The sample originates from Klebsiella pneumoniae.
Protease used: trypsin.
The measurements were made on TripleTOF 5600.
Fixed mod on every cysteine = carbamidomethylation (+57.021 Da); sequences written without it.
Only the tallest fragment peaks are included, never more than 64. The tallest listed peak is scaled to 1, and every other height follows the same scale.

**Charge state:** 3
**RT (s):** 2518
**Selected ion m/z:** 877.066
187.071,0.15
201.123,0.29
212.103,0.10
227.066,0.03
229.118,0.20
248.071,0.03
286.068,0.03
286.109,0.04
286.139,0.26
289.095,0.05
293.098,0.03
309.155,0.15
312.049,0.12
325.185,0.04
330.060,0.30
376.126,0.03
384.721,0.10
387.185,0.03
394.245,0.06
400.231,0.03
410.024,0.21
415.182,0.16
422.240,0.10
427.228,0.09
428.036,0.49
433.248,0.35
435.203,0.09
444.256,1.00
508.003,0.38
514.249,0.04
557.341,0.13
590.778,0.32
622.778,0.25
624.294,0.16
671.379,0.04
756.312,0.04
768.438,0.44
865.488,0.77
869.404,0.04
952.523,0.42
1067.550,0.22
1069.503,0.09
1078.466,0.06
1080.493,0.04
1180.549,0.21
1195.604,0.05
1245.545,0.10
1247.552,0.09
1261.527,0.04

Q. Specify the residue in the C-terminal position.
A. Arginine (R).

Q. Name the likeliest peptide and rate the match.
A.
#1 DLGEVSGESCQASNQDSPPNIPTAR	0.99

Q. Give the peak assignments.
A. internal GE = 187.071, a2 = 201.123, internal PN = 212.103, b2 = 229.118, internal SC = 248.071, b3 = 286.139, internal CQ = 289.095, internal PPN = 309.155, internal PNI = 325.185, internal SCQ = 376.126, y7^2+ = 384.721, a4 = 387.185, b4 = 415.182, internal PPNI = 422.240, y4-NH3 = 427.228, y8^2+ = 433.248, y4 = 444.256, b5 = 514.249, y5 = 557.341, y6 = 671.379, y7 = 768.438, y8 = 865.488, y16-H2O^2+ = 869.404, y9 = 952.523, y10 = 1067.550, y11 = 1195.604

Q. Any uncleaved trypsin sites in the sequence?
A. None were missed.

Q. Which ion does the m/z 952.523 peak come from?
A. m/z 952.523 is y9: the last 9 residues (SPPNIPTAR), charge 1+.

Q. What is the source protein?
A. Outer membrane lipoprotein RcsF (rcsF, A0A927HN91), residues 66 to 90.

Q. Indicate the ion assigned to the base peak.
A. That's y4 at m/z 444.256, in other words the last 4 residues (PTAR), charge 1+.